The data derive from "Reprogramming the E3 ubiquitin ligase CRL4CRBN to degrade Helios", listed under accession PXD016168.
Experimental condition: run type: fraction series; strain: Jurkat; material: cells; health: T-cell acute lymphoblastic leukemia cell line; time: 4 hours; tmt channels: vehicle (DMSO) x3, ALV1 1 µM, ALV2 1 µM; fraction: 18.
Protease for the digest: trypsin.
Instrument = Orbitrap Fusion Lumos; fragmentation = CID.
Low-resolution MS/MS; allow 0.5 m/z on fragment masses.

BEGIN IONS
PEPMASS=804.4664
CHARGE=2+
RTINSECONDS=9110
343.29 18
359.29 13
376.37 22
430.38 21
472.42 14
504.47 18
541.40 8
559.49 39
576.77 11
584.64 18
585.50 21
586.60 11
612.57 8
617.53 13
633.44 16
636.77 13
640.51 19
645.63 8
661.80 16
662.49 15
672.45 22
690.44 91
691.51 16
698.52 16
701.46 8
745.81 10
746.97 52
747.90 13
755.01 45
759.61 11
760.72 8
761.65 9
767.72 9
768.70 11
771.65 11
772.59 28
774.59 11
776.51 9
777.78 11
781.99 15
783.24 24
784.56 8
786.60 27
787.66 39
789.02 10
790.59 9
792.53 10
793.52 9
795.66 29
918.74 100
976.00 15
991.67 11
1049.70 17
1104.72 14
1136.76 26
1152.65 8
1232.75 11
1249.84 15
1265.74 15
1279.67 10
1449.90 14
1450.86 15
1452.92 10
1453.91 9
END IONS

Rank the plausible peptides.
(tmt)-ELSMPGFIQK(tmt)
Match confidence: high

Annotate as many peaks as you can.
b_1 359.29
y_1 376.37
b_2 472.42
y_2 504.47
b_3-H2O 541.40
b_3 559.49
y_3 617.53
a_4 662.49
b_4-H2O 672.45
b_4 690.44
b_4 iso1 691.51
b_5 787.66
precursor-H2O 2+ 795.66
y_6 918.74
b_7 991.67
y_7 1049.70
b_8 1104.72
y_8 1136.76
b_9 1232.75
y_9 1249.84

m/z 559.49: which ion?
m/z 559.49 corresponds to b_3, i.e. the first 3 residues (ELS), charge 1+.

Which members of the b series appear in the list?
b1, b2, b3, b4, b5, b7, b8 and b9.

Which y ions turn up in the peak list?
y1, y2, y3, y6, y7, y8 and y9.

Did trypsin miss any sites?
None were missed.